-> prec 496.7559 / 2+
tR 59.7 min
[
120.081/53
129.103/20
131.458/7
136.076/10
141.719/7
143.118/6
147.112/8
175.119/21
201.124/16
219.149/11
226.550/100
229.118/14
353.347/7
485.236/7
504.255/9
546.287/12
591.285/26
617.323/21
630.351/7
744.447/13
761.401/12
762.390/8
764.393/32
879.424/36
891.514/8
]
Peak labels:
175.119: y1+ +R
546.287: y4+ +ELE
617.323: y5+ +A
764.393: y6+ +F
879.424: y7+ +D
229.118: b2+ +ID
201.124: a2+
120.081: imm. F
Suggested sequence: IDFAELER
Estimated probability: 0.99
Could also be: n/a
Modifications: none
Formula: C44H69N11O15
Calculated monoisotopic mass: 991.4975 Da
Intensity explained: 43%
Bond coverage: 5 of 7
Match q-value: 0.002
Measured neutral mass: 991.497 Da
Order not shown by the fragments: E5-E7

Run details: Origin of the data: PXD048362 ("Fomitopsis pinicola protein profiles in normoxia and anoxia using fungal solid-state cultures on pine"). The sample analysed here came from Fomitopsis pinicola. Protein digestion was performed with trypsin. MS used: Orbitrap Exploris 480.